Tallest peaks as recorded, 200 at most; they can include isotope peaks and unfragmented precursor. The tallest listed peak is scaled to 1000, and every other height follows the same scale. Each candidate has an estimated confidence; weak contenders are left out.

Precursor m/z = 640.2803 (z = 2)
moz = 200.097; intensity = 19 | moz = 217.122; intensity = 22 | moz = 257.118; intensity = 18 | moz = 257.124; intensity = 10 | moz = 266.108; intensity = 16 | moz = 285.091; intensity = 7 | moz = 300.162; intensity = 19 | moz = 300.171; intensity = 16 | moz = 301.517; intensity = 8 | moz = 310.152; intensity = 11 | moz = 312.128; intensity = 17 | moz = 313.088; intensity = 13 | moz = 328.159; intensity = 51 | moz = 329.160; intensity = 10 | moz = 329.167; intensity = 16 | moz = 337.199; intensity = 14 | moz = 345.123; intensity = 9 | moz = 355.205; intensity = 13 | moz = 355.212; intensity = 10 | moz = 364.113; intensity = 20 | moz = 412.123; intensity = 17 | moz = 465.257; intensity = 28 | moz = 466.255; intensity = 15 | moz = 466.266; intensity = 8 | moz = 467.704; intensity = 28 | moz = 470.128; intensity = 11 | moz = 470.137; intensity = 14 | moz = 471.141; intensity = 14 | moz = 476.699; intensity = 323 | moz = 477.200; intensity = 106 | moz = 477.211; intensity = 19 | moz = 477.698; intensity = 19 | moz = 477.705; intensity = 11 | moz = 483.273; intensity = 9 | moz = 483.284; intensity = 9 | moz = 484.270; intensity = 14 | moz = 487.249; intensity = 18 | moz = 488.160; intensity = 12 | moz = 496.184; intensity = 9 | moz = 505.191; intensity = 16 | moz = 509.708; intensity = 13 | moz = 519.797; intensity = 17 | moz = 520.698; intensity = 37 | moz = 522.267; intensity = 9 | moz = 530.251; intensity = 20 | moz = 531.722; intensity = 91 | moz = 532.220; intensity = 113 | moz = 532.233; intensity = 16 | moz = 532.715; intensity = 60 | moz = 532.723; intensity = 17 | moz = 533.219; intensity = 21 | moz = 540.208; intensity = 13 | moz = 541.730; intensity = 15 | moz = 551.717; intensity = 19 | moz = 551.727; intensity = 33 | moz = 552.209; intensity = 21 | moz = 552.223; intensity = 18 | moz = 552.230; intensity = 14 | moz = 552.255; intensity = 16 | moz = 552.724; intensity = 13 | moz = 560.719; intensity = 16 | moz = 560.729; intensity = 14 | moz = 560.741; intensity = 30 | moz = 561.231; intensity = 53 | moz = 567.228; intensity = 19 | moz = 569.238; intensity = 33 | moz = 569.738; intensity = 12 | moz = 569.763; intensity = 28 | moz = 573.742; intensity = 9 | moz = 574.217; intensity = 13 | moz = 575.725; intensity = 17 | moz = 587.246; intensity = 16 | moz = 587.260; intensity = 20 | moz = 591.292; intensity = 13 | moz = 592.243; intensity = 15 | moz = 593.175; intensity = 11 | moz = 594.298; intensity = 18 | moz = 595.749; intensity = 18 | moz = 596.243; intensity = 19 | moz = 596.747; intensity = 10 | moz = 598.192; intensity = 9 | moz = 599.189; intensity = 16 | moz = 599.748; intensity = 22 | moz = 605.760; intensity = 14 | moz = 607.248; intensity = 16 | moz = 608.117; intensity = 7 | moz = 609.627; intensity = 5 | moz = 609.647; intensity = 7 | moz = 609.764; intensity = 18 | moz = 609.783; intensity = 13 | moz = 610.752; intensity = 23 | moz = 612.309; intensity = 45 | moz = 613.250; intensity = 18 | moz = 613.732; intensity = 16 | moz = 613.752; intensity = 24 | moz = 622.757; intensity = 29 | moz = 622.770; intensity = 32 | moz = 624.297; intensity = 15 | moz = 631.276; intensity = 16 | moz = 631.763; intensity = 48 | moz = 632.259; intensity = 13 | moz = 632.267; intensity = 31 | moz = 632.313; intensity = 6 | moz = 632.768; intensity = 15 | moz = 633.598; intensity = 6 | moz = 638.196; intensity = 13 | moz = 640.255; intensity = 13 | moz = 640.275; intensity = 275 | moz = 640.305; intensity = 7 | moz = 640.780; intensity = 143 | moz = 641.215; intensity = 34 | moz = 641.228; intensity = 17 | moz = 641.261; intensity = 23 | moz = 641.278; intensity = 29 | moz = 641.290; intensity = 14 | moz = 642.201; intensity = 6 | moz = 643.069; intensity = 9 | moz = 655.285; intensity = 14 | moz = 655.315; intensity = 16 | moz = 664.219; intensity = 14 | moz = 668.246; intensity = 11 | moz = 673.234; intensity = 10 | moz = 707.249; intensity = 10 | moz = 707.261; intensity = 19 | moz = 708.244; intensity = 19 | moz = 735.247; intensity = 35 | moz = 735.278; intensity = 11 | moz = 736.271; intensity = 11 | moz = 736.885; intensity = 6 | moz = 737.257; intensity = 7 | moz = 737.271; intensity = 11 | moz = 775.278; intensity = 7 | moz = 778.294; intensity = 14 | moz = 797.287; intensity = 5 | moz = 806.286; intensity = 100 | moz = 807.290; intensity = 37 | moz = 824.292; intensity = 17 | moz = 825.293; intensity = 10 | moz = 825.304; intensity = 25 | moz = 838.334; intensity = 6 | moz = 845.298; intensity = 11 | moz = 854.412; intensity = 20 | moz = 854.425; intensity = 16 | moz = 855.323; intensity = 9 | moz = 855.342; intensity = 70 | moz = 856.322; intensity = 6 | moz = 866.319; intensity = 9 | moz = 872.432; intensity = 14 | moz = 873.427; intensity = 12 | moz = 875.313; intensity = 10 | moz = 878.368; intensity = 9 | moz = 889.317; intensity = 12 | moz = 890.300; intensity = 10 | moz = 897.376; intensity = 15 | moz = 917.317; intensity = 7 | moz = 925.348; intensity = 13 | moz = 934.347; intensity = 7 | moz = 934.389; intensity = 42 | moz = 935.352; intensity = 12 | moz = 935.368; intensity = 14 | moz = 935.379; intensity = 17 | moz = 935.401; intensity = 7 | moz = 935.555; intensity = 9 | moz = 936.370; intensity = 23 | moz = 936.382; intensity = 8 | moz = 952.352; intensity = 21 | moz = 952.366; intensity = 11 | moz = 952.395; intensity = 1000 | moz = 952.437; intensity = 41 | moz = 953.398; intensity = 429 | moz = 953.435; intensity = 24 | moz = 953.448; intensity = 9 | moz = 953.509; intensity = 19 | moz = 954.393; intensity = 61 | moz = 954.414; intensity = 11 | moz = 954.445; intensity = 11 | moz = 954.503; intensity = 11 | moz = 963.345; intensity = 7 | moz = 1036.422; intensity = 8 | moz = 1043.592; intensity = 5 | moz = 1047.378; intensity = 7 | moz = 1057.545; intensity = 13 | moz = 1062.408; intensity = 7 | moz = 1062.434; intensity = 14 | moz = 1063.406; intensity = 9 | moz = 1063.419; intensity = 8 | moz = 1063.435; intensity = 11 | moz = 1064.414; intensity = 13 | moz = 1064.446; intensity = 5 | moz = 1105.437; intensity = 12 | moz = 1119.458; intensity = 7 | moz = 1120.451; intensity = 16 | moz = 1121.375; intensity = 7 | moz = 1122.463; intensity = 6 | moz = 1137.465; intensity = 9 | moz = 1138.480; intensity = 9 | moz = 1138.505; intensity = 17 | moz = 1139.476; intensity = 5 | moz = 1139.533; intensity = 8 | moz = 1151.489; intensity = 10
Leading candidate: AAGQPY[Phospho]EQHAK
ID confidence: confident
Not ruled out: none
Modifications: phosphorylation on Y6
Chemical formula: C52H79N16O20P
Monoisotopic mass: 1278.5394 Da
Precursor mass error: +5.2 ppm
Bonds covered: 8 of 10
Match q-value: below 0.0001
From protein: Cyclin-G-associated kinase (GAK, O14976)
Location: 1279-1289
Peaks accounted for:
mz,ion
952.395,y7
953.398,y7+i
476.699,y7²⁺
640.275,prec²⁺
640.780,prec²⁺+i
532.220,y8-NH3²⁺
477.200,y7²⁺+i
806.286,internal-PY[Phospho]EQHA
531.722,y8-H2O²⁺
855.342,y6
328.159,b4
631.763,prec-NH3²⁺
612.309,y5
934.389,y7-H2O
807.290,internal-PY[Phospho]EQHA+i
735.247,internal-PY[Phospho]EQH
569.238,y9²⁺
632.267,prec-NH3²⁺+i
467.704,y7-H2O²⁺
465.257,y4-H2O
596.243,y10-NH3²⁺
567.228,b10²⁺
477.698,y7²⁺+2i
595.749,y10-H2O²⁺
594.298,y5-H2O
532.723,y8-NH3²⁺+i
1120.451,y9-NH3
631.276,prec-H2O²⁺
632.768,prec-NH3²⁺+2i
337.199,y3-H2O
935.368,y7-NH3
1062.434,y8-H2O
560.729,y9-NH3²⁺
591.292,prec-H3PO4²⁺
632.259,prec-NH3²⁺+i
355.205,y3
638.196,internal-Y[Phospho]EQH
925.348,b8
569.738,y9²⁺+i
477.705,y7²⁺+2i
310.152,b4-H2O
668.246,b6
470.128,internal-PY[Phospho]E
1063.435,y8-H2O+i
596.747,y10-NH3²⁺+i
329.160,b4+i
257.124,internal-AGQ
483.273,y4
598.192,internal-QPY[Phospho]E
1063.406,b9+i
1137.465,y9
1063.419,y8-NH3
1062.408,b9
1119.458,y9-H2O
797.287,b7
1064.446,y8-H2O+2i

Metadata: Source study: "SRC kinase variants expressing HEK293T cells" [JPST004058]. The sample was prepared from Homo sapiens. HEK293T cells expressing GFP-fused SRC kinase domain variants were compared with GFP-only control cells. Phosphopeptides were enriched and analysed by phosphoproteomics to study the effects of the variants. Sample details: strain: HEK293T; material: cell lysate; extract: TiO2 phosphopeptide enrichment. Proteolytic enzyme: trypsin.